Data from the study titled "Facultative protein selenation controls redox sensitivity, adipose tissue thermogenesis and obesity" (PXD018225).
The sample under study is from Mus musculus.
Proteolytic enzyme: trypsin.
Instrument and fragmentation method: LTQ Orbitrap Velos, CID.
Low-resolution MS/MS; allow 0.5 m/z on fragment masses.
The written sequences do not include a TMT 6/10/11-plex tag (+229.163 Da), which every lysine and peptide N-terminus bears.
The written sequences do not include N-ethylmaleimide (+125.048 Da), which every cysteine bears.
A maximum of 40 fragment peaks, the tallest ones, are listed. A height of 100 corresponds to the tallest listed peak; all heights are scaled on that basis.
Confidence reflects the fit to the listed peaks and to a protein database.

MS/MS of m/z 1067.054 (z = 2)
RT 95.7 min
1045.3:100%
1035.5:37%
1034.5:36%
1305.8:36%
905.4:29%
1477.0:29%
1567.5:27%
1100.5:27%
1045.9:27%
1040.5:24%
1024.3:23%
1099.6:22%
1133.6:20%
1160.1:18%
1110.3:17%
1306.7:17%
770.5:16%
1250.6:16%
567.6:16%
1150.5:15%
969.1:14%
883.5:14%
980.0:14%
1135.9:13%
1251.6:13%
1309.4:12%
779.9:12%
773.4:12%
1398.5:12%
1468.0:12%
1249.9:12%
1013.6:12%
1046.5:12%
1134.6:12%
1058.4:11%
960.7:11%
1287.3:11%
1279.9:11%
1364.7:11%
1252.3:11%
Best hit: ALCQITDSTMLQAVER - probable, 90%
Mods: only the fixed ones
Chemical formula: C87[13C]4H154N23[15N]O30S2
Share of listed intensity explained: 15%
Observed mass: 2132.093 Da
Residues whose order the peaks leave open: A1-Q4, T6-D7, S8-R16
Matched peaks: {"b4+": 770.5, "b5+": 883.5, "y9+": 1034.5, "b7+": 1099.6, "y11+": 1250.6, "y11+ isotope": 1251.6}